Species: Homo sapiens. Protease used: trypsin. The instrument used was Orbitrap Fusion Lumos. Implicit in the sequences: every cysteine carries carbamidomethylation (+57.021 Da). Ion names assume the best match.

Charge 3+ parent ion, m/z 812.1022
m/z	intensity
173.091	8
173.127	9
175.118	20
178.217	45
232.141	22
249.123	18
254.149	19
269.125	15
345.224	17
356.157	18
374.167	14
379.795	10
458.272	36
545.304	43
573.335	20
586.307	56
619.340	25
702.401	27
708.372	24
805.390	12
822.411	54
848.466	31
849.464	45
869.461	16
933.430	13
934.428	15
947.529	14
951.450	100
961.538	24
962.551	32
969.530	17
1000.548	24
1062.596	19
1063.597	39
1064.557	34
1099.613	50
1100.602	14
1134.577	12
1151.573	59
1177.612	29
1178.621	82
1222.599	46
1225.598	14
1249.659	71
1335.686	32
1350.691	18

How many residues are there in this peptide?
22 amino acid residues.

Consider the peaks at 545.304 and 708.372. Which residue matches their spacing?
A difference of 163.068 is observed; it matches tyrosine (Y), residue mass 163.063.

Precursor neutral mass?
2433.285 Da [(m/z − 1.00728) × 3].

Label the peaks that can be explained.
y1 +R (175.118), y4 +PVS (458.272), y5 +S (545.304), y6 +Y (708.372), y7 +N (822.411), y8 +E (951.450), y10 +SL (1151.573), y11 +A (1222.599), y12 +I (1335.686), b5 (619.340), b9 (1000.548), b10 +V (1099.613), y7-17 (805.390), y8-18 (933.430), y8-17 (934.428), b8-18 (869.461), a2 (249.123), internal-PNG (269.125)

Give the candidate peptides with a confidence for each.
* EFTKLPNGLVIASLENYSPVSR | 0.99

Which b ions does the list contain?
b5, b9 and b10.

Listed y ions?
y1, y4, y5, y6, y7, y8, y10, y11 and y12.

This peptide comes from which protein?
Cytochrome b-c1 complex subunit 2, mitochondrial (UQCRC2, P22695), residues 39 to 60.